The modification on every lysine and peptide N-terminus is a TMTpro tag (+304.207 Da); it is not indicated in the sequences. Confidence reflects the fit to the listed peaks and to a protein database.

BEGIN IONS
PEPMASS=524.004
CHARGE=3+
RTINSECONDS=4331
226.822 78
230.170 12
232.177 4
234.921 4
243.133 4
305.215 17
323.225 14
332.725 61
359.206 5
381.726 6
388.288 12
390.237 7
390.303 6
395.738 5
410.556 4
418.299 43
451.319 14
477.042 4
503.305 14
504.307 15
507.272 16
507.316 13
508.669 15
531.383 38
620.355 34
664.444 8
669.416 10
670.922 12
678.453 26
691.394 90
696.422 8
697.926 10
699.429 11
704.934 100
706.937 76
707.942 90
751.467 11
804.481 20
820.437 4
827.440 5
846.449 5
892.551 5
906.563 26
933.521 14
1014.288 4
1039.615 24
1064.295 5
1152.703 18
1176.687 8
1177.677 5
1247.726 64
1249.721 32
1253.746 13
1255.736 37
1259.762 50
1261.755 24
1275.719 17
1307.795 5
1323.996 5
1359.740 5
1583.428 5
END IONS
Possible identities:
1. LIFIDKGR (confidence 0.98)
Mods: only the fixed ones | Formula: C61[13C]14H126N14[15N]4O17 | Intensity explained: 22% | Cleavages seen: 5 of 7 | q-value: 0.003 | Neutral mass: 1568.990 Da | Residues whose order the peaks leave open: K6-R8
Assigned peaks: cleaved tag at 305.22, y3^2 at 332.73, y4-NH3^2 at 381.73, y4^2 at 390.24, a1 at 390.30, b1 at 418.30, b2 at 531.38, y3 at 664.44, b3 at 678.45, y5 at 892.55, b5 at 906.56, y6 at 1039.62, y7 at 1152.70

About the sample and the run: Digestion was done with trypsin. The mass spectrometer used for acquisition was Orbitrap Fusion Lumos.